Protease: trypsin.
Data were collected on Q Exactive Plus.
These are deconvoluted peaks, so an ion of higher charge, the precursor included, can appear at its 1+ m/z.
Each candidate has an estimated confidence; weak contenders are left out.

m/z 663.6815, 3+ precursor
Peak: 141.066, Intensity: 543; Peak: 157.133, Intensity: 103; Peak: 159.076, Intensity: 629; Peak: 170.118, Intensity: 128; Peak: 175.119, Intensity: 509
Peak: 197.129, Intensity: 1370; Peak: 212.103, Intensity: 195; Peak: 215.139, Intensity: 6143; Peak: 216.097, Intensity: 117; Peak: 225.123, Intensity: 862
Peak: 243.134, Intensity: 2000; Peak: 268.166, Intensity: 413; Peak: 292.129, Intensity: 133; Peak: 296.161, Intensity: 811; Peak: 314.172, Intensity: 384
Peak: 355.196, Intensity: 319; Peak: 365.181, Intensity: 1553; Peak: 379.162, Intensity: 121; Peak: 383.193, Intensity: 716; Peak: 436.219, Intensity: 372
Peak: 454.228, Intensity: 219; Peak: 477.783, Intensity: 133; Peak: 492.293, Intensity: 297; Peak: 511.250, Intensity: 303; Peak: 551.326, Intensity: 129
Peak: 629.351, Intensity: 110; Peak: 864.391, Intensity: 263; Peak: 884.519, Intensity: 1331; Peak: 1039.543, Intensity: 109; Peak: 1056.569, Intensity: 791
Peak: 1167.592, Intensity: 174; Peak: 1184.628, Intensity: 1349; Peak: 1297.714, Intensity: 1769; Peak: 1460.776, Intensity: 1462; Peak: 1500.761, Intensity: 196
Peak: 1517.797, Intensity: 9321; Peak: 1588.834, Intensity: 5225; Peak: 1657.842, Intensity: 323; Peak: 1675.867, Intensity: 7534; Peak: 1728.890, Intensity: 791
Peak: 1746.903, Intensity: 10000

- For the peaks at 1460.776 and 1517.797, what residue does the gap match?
  A residue mass of 57.021, that of glycine (G), matches the observed gap of 57.021.

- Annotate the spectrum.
  141.066 internal AS-H2O; 159.076 internal AS; 175.119 y1; 215.139 a2; 216.097 internal SAG; 225.123 b2-H2O; 243.134 b2; 292.129 internal AGY; 296.161 b3-H2O; 314.172 b3; 379.162 internal SAGY; 383.193 b4-H2O; 454.228 b5-H2O; 492.293 y4; 511.250 b6-H2O; 629.351 y5; 884.519 y7; 1039.543 y9-NH3; 1056.569 y9; 1167.592 y10-NH3; 1184.628 y10; 1297.714 y11; 1460.776 y12; 1500.761 y13-NH3; 1517.797 y13; 1588.834 y14; 1657.842 y15-H2O; 1675.867 y15; 1728.890 y16-H2O; 1746.903 y16

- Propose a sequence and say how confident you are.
  ELASAGYIQGDRVHFLGR (prob. 0.99)

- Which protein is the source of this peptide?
  Translation initiation factor 2 subunit beta (eIF-2B, A0A060HU69), residues 71 to 88.